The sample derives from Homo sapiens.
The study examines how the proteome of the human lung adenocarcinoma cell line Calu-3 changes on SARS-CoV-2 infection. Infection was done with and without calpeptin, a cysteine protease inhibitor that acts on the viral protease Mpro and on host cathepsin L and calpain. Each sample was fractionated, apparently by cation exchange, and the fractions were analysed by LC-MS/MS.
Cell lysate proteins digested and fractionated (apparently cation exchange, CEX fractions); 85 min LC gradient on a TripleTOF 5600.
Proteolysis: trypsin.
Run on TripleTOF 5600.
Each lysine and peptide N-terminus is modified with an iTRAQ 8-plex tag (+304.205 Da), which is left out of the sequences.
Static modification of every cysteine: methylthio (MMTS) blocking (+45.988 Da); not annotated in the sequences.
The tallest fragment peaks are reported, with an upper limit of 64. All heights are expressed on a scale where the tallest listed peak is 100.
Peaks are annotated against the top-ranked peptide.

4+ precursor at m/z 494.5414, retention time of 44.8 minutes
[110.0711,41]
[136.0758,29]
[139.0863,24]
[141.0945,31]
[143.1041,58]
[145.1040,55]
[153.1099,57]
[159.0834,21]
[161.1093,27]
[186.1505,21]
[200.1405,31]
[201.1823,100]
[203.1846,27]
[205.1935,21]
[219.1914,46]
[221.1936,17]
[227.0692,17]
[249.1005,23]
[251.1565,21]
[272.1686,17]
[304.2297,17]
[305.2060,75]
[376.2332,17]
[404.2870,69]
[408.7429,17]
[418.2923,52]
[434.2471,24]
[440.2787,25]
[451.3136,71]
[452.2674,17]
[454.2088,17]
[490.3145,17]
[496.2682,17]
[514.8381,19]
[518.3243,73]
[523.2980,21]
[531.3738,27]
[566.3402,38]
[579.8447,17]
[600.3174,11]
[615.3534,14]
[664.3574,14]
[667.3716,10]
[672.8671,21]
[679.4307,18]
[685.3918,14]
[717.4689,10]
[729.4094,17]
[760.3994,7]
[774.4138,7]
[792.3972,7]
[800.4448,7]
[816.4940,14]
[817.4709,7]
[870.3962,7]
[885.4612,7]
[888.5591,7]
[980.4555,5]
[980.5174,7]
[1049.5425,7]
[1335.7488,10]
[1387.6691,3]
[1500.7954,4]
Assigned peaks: 518.3243: b2 | 451.3136: y1 | 404.2870: b1 | 110.0711: H immonium | 566.3402: y2 | 523.2980: y6²⁺ | 672.8671: y9²⁺ | 679.4307: y3 | 408.7429: y4²⁺ | 579.8447: y7²⁺ | 729.4094: y10²⁺ | 615.3534: y8²⁺ | 664.3574: y9-NH3²⁺ | 816.4940: y4 | 800.4448: b5-NH3 | 817.4709: b5
Suggested sequence: VNLDALTQHLDK
Posterior probability: 99%
Chemical formula: C73[13C]14H147N23[15N]2O26
Monoisotopic mass: 1974.1359 Da
Precursor error: +0.3 ppm
From protein: sn-1-specific diacylglycerol lipase ABHD11 (ABHD11, Q8NFV4)
Location: 225-236